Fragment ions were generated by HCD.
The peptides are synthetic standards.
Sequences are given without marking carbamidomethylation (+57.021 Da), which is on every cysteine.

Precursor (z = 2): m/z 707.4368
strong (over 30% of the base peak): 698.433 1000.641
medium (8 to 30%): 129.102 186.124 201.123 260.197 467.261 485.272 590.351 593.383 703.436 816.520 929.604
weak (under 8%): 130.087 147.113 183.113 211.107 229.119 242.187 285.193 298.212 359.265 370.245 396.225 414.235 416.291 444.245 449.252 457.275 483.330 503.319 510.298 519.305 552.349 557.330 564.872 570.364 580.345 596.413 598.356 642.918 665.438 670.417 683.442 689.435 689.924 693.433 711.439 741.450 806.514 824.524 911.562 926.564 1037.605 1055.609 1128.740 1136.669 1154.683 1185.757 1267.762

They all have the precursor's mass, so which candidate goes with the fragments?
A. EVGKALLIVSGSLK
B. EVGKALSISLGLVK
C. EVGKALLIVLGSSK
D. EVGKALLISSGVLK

EVGKALLISSGVLK, choice D. b and y ions matched in the spectrum: 20 for A, 17 for B, 18 for C and 25 for D.

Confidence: near certain
Fragment assignments:
- y1-H2O, 129.102
- y1-NH3, 130.087
- y1, 147.113
- GK internal, 186.124
- a2, 201.123
- b2-H2O, 211.107
- b2, 229.119
- y2-H2O, 242.187
- y2, 260.197
- VGK internal, 285.193
- ALL internal, 298.212
- y3, 359.265
- GKAL internal, 370.245
- b4-H2O, 396.225
- b4, 414.235
- y4, 416.291
- a5, 457.275
- b5-H2O, 467.261
- b5, 485.272
- y5, 503.319
- b11-H2O++, 519.305
- y11++, 564.872
- a6, 570.364
- b6-H2O, 580.345
- y6, 590.351
- y12++, 593.383
- b6, 598.356
- y13++, 642.918
- a7, 683.442
- b7-H2O, 693.433
- precursor-H2O++, 698.433
- y7, 703.436
- b7, 711.439
- b8-H2O, 806.514
- y8, 816.520
- b8, 824.524
- b9, 911.562
- y9, 929.604
- y10, 1000.641
- b11-H2O, 1037.605
- b11, 1055.609
- y11, 1128.740
- b12-H2O, 1136.669
- b12, 1154.683
- y12, 1185.757
- b13, 1267.762